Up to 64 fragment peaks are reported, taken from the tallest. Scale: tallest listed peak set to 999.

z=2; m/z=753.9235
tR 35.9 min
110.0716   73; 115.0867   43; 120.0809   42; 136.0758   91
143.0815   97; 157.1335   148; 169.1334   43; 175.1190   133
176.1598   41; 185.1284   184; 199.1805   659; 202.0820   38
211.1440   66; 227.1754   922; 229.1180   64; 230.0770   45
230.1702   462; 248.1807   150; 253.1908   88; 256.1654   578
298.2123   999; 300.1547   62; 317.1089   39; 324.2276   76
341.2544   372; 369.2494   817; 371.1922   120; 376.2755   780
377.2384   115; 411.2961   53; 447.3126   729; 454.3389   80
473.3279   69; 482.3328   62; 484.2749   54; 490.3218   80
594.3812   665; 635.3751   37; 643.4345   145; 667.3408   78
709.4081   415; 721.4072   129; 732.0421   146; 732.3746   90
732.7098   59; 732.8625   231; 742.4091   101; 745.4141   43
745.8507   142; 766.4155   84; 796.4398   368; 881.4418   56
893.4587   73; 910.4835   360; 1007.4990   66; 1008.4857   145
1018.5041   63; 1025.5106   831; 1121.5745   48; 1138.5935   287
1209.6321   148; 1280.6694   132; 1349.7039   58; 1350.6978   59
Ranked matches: {"ILAAIDNSDFAK[TMT6plex]": 0.99}
Mods: a TMT 6/10/11-plex tag on K12
Molecular formula: C65[13C]4H112N15[15N]O21
Theoretical neutral mass: 1505.8292 Da
Precursor error: +2.1 ppm
Intensity explained: 81%
Bonds covered: 10 of 11
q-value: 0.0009
Protein: Universal stress protein (DQK91_02470, A0A6P1ZNJ7)
Order not fixed by the main ion series: none
Assignments:
| m/z | ion |
|---|---|
| 115.0867 | int. AA-CO |
| 120.0809 | imm(F) |
| 143.0815 | int. AA |
| 157.1335 | int. LA-CO |
| 185.1284 | int. LA |
| 199.1805 | a2 |
| 202.0820 | int. NS |
| 227.1754 | b2 |
| 229.1180 | int. ID |
| 230.0770 | int. DN |
| 230.1702 | cleaved tag |
| 256.1654 | int. LAA |
| 298.2123 | b3 |
| 300.1547 | int. AID |
| 317.1089 | int. DNS |
| 341.2544 | a4 |
| 369.2494 | b4 |
| 371.1922 | int. AAID |
| 376.2755 | y1 |
| 447.3126 | y2 |
| 454.3389 | a5 |
| 482.3328 | b5 |
| 594.3812 | y3 |
| 709.4081 | y4 |
| 745.4141 | prec-NH3 2+ |
| 796.4398 | y5 |
| 893.4587 | y6-NH3 |
| 910.4835 | y6 |
| 1007.4990 | y7-H2O |
| 1008.4857 | y7-NH3 |
| 1025.5106 | y7 |
| 1121.5745 | y8-NH3 |
| 1138.5935 | y8 |
| 1209.6321 | y9 |
| 1280.6694 | y10 |

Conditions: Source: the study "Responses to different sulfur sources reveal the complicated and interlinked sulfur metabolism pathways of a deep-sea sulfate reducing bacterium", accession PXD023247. The sample is from Oceanidesulfovibrio marinus. Sample details: run type: fraction series; strain: CS1; material: cells. The proteins had been digested by trypsin. Note that the data were acquired on Q Exactive Plus with HCD fragmentation.